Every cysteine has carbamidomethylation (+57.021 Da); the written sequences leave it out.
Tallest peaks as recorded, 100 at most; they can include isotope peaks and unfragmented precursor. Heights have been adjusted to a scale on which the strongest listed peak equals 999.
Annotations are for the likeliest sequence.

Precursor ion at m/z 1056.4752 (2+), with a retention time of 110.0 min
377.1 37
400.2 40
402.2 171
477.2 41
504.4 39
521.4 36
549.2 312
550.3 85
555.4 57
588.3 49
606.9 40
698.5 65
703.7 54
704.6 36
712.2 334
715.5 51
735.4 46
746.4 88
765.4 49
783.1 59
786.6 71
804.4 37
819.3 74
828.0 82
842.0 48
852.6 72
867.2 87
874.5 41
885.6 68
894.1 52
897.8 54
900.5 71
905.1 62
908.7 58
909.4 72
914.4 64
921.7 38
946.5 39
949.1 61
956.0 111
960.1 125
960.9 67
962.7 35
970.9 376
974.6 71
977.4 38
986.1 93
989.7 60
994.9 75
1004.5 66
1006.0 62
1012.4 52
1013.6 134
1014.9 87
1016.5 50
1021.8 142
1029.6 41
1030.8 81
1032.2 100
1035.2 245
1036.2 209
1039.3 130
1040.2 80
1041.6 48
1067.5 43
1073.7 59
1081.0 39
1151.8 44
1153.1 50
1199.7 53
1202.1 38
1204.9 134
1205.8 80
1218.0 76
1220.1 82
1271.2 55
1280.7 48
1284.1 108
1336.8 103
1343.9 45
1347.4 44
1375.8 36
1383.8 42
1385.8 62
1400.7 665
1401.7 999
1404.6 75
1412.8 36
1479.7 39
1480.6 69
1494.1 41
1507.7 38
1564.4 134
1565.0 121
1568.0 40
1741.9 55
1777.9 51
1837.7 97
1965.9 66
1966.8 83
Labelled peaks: y(4) at 504.4; y(6) at 746.4; y(12) at 1400.7; y(16)^2+ at 970.9; b(3) at 402.2; b(4) at 549.2; b(5) at 712.2; b(12) at 1479.7; b(16) at 1965.9; b(8)-H2O at 1004.5; b(4) iso1 at 550.3; b(16) iso1 at 1966.8
Proposed sequence: [Carbamyl]-ENDFYPVNQSEIEEVEK
Confidence: 90%
Modified residues: carbamylation on the N-terminus
Formula: C91H134N22O36
Calculated monoisotopic mass: 2110.9331 Da
Organism: Bacillus subtilis
Residues whose order the peaks leave open: N2-D3, P6-E11, E14-E16

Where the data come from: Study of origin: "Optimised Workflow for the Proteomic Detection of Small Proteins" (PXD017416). The origin of the sample is Bacillus subtilis subsp. subtilis str. 168. Experimental condition: strain: 168 trp+; material: cells; extract: Lys-C digest; method: LTQ Orbitrap Elite, CID. Fragmentation by CID. Fragments were measured at unit resolution, so match them within 0.5 m/z.